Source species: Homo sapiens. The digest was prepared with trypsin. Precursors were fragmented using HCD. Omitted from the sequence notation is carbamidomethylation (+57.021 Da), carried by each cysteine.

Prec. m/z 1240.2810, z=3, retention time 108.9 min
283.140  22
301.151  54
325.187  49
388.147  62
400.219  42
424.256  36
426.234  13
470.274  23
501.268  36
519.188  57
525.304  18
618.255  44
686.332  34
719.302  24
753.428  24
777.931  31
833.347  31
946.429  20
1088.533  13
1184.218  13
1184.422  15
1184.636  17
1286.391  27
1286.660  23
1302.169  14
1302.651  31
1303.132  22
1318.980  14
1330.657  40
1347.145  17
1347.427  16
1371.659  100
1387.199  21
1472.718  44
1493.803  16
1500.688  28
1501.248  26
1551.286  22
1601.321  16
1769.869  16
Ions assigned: 470.274 -> y4, 753.428 -> y7 +SPV, 1088.533 -> y10 +YGD, 1371.659 -> y13 +PGE, 686.332 -> y13²⁺, 1472.718 -> y14 +T, 1769.869 -> y17 +PSL, 1330.657 -> y26²⁺, 1387.199 -> y27²⁺ +L, 1551.286 -> y31²⁺, 388.147 -> b3 +[+43.0058]-SQE, 519.188 -> b4 +M, 618.255 -> b5 +V, 719.302 -> b6 +T, 833.347 -> b8 +GG, 946.429 -> b9 +I, 325.187 -> y6-NH3²⁺
Putative IDs:
1) [+43.0058]-SQEMVTGGILGPGNHLLDSPSLTPGEYGDSPVPTPR: 90%
Elemental formula: C160H252N44O56S
Intensity explained: 53%
Backbone bonds with an ion: 13 of 35
Protein: Chromodomain-helicase-DNA-binding protein 8 (CHD8, Q9HCK8)
Residues: 2182-2217
Organism: Homo sapiens
Order taken from the database: S1-E3, G11-S19, P20-L22, P24-E26, Y27-D29, S30-V32, P33-R36